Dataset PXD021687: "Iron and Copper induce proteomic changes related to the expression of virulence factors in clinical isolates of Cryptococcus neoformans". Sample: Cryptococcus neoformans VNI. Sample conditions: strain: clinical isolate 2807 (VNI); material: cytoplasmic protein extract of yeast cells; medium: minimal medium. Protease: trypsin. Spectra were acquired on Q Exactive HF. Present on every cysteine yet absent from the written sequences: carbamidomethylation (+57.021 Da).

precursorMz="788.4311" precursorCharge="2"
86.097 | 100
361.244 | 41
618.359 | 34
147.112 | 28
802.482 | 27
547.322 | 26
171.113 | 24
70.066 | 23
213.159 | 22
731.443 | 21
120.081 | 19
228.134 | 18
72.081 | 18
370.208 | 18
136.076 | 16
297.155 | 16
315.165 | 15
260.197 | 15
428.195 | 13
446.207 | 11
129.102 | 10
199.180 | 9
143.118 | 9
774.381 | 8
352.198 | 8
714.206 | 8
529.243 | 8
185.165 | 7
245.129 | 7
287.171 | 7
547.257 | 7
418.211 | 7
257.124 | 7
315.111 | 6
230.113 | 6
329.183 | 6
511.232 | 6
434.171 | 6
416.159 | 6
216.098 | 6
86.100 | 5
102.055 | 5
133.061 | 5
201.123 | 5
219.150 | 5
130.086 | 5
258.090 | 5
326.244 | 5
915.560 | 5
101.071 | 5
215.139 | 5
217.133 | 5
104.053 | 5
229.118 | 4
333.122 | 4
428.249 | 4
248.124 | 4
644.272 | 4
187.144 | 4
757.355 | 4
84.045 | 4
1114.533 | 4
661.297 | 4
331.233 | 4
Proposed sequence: LGGSMTNLALAWTLK
Confidence in the match: confident
Modified residues: none
Elemental formula: C71H118N18O20S
Calculated monoisotopic mass: 1574.8490 Da
Precursor mass error: -0.9 ppm
Matched intensity: 66%
Backbone bonds with an ion: 13 of 14
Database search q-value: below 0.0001
Protein: Voltage-gated potassium channel protein beta-2 subunit (CNAG_04209, J9VR76)
Protein's organism: Cryptococcus neoformans
Precursor neutral mass: 1574.848 Da
Assignments: 86.097 [imm L/I]; 104.053 [imm M]; 129.102 [y1-H2O]; 130.086 [y1-NH3]; 143.118 [a2]; 147.112 [y1]; 171.113 [b2]; 187.144 [int. TL-CO]; 215.139 [int. TL]; 216.098 [int. TN]; 228.134 [b3]; 260.197 [y2]; 287.171 [a4]; 297.155 [b4-H2O]; 315.165 [b4]; 329.183 [int. TNL]; 333.122 [int. GGSM]; 361.244 [y3]; 418.211 [a5]; 428.195 [b5-H2O]; 434.171 [int. SMTN]; 446.207 [b5]; 529.243 [b6-H2O]; 547.257 [b6]; 547.322 [y4]; 618.359 [y5]; 644.272 [b7-NH3]; 661.297 [b7]; 731.443 [y6]; 757.355 [b8-NH3]; 774.381 [b8]; 802.482 [y7]; 915.560 [y8]